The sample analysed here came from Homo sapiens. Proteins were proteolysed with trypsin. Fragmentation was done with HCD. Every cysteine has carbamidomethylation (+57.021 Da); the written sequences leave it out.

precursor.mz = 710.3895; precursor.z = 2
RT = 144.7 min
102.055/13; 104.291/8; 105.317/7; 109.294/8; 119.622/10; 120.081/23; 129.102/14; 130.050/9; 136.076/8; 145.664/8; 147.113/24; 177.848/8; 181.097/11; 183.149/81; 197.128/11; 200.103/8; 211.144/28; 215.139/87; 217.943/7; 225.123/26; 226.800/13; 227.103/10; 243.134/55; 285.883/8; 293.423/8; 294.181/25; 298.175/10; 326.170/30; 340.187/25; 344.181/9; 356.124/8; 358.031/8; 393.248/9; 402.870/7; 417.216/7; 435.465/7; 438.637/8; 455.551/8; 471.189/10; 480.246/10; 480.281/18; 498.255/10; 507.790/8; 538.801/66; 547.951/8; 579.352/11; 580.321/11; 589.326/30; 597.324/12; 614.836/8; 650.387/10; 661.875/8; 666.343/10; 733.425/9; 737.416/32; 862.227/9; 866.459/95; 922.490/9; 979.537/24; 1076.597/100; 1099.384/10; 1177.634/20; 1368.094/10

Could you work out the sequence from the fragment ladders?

The neutral mass is 1418.764 Da for the 2+ precursor at m/z 710.3895.

y series from the C-terminal end, starting value H2O + H+ (19.018):
y1 147.113: +128.095 = K
y2 294.181: +147.068 = F
y3 393.248: +99.067 = V
y4 480.281: +87.033 = S
y5 579.352: +99.071 = V
y6 650.387: +71.035 = A
y7 737.416: +87.029 = S
y8 866.459: +129.043 = E
y9 979.537: +113.078 = L/I
y10 1076.597: +97.060 = P
y11 1177.634: +101.037 = T
From the final y ion to the whole peptide (MH+): 242.14 = possibly E + L/I, or K + N

b series, read from the N-terminus, starting from a proton (1.007):
b2 243.134: +242.127 = possibly E + L/I, or K + N
b3 344.181: +101.047 = T

Result: <gap 242.127>TPLESAVSVFK, incomplete where a mass is shown. I and L are not distinguished.

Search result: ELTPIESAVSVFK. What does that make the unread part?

The gap of 242.127 is EL, calculated 242.127.
Whole peptide: calculated 1418.766 Da, measured 1418.764.

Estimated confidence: 99%
Fragment annotation: 147.113: y1; 294.181: y2; 393.248: y3; 480.281: y4; 579.352: y5; 650.387: y6; 737.416: y7; 866.459: y8; 979.537: y9; 1076.597: y10; 538.801: y10++; 1177.634: y11; 589.326: y11++; 243.134: b2; 344.181: b3; 129.102: y1-H2O; 580.321: y11-H2O++; 225.123: b2-H2O; 326.170: b3-H2O; 922.490: b9-H2O; 102.055: a1; 215.139: a2; 183.149: int(PI-CO); 211.144: int(PI); 340.187: int(PIE); 498.255: int(PIESA); 597.324: int(PIESAV); 120.081: Imm-F